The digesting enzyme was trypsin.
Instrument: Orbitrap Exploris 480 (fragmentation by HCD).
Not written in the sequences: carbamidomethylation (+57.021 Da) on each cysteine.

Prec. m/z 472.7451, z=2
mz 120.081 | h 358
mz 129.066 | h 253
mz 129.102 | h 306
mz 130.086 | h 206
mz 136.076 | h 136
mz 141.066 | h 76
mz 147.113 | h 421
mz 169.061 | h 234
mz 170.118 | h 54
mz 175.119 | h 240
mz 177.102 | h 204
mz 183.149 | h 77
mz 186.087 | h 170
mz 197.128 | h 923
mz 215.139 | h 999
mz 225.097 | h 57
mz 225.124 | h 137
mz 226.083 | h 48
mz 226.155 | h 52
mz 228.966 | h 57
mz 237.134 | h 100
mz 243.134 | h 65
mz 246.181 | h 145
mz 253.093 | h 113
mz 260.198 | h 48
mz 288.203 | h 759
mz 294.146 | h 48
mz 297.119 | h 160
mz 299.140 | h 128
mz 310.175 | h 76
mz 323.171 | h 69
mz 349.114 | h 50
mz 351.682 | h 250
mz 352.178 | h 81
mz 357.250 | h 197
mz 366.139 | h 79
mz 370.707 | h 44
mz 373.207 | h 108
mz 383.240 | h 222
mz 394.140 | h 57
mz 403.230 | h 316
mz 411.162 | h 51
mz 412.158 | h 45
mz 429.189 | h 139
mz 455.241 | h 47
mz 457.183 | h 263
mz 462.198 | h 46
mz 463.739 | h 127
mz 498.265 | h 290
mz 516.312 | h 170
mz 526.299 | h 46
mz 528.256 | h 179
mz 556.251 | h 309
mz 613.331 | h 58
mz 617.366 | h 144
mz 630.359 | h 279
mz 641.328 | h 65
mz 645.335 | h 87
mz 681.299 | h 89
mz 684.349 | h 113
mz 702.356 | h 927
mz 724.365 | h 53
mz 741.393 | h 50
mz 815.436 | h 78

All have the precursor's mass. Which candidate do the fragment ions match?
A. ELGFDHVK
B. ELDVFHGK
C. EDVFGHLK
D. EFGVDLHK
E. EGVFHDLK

A, i.e. ELGFDHVK. b and y ions matched to peaks: 10 for A, 5 for B, 3 for C, 2 for D and 3 for E.

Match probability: 99%
Marked peaks: 120.081: Imm-F | 129.102: y1-H2O | 130.086: y1-NH3 | 147.113: y1 | 215.139: a2 | 225.124: b2-H2O | 243.134: b2 | 246.181: y2 | 323.171: y5²⁺ | 351.682: y6²⁺ | 383.240: y3 | 457.183: int(GFDH) | 463.739: precursor-H2O²⁺ | 498.265: y4 | 645.335: y5 | 681.299: b6-H2O | 684.349: y6-H2O | 702.356: y6 | 815.436: y7